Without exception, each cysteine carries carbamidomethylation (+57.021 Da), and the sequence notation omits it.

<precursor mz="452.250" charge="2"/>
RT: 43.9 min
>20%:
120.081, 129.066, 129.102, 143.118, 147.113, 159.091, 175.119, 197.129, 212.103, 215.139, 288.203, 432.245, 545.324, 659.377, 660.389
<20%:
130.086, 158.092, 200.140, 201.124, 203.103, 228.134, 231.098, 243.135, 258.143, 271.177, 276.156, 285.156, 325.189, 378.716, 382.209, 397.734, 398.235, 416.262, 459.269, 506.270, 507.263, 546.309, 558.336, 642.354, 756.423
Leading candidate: FPNIGVEK - 99%
Modifications: none; Chemical formula: C42H66N10O12; Monoisotopic mass: 902.4862 Da; Matched intensity: 37%; Backbone bonds with an ion: 6 of 7; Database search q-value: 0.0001; Observed mass: 902.485 Da
What each peak is:
* 147.11 = y1
* 276.16 = y2
* 432.25 = y4
* 545.32 = y5
* 659.38 = y6
* 756.42 = y7
* 378.72 = y7²⁺
* 129.10 = y1-H2O
* 130.09 = y1-NH3
* 258.14 = y2-H2O
* 285.16 = internal NIG
* 325.19 = internal PNI
* 382.21 = internal PNIG
* 120.08 = imm. F

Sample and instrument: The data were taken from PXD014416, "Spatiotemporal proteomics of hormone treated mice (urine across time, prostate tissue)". The sample was sourced from Mus musculus. Urine: 3 kDa filter, urea in-solution trypsin digestion, C18 desalting. Prostate: SDS/deoxycholate homogenization, 30 kDa filter-aided trypsin digestion, SCX and C18 cleanup. NanoLC C18, Q Exactive HF, top-15 DDA HCD, label-free. Sample details: material: prostate; treatment: untreated; time: 8 weeks. Proteolysis: trypsin. Tandem mass spectra were obtained by HCD.